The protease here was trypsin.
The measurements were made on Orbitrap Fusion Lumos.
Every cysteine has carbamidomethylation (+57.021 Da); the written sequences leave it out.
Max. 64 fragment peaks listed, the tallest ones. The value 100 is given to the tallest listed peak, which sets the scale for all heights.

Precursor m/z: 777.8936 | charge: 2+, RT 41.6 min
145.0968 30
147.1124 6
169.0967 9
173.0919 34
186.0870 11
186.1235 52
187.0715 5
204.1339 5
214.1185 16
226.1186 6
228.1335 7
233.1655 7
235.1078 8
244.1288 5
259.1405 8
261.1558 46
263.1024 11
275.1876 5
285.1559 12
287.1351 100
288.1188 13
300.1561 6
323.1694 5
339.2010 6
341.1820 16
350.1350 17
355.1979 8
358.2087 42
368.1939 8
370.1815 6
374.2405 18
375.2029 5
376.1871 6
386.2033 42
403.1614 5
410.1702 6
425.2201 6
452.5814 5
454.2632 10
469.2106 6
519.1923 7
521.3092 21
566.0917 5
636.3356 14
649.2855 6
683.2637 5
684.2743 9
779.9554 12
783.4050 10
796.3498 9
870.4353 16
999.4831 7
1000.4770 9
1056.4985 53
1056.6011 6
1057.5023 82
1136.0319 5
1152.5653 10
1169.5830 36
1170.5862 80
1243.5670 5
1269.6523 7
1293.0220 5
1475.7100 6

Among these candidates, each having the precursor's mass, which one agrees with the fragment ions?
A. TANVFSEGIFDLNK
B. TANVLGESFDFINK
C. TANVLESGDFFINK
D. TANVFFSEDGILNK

B fits best.

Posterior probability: 99%
Matched peaks:
  145.0968 a2
  147.1124 y1
  173.0919 b2
  186.0870 int AN
  186.1235 int NV-CO
  187.0715 int GE
  214.1185 int NV
  228.1335 int IN
  235.1078 int SF
  244.1288 y2-NH3
  259.1405 a3
  261.1558 y2
  263.1024 int FD
  285.1559 int ANV
  287.1351 b3
  300.1561 int LGE
  350.1350 int SFD
  358.2087 a4
  368.1939 b4-H2O
  374.2405 y3
  375.2029 int FIN
  376.1871 int DFI
  386.2033 b4
  410.1702 int FDF
  521.3092 y4
  636.3356 y5
  783.4050 y6
  870.4353 y7
  999.4831 y8
  1056.4985 y9
  1152.5653 y10-NH3
  1169.5830 y10